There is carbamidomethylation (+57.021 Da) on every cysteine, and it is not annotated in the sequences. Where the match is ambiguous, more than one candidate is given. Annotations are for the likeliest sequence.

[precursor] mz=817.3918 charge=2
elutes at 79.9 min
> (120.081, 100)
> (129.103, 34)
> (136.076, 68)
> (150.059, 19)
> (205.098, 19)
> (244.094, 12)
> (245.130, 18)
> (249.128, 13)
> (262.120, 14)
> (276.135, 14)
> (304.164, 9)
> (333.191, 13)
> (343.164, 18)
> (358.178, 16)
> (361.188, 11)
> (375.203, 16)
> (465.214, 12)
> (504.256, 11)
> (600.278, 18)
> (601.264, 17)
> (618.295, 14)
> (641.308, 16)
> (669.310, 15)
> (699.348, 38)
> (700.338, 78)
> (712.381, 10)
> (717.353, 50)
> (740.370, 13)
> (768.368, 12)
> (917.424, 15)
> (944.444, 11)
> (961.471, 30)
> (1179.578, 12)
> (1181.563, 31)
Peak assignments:
* 150.059 = y1 +M
* 249.128 = y2 +V
* 917.424 = y8
* 276.135 = b2 +QF
* 375.203 = b3 +V
* 618.295 = b5 +EN
* 717.353 = b6 +V
* 961.471 = b8 +PF
* 1181.563 = b10 +YG
* 358.178 = b3-17
* 600.278 = b5-18
* 601.264 = b5-17
* 699.348 = b6-18
* 700.338 = b6-17
* 944.444 = b8-17
* 205.098 = GF internal
* 244.094 = EN internal
* 245.130 = PF internal
* 262.120 = GFG internal
* 304.164 = FGV internal
* 343.164 = VEN internal
* 361.188 = GFGV internal
* 465.214 = PFYG internal
* 120.081 = imm(F)
* 136.076 = imm(Y)
Candidate sequences:
  QFVENVPFYGFGVM - 0.99
Mods: none
Theoretical neutral mass: 1632.7647 Da
Source protein: UDP-N-acetylmuramate--L-alanine ligase (murC, Q57C79)
Residues: 203-216
Termini: one end was not made by the enzyme

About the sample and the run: The sample was sourced from Brucella abortus. Conditions of this sample: strain: 104-M; material: cells. Protease for the digest: trypsin. The data come from Q Exactive.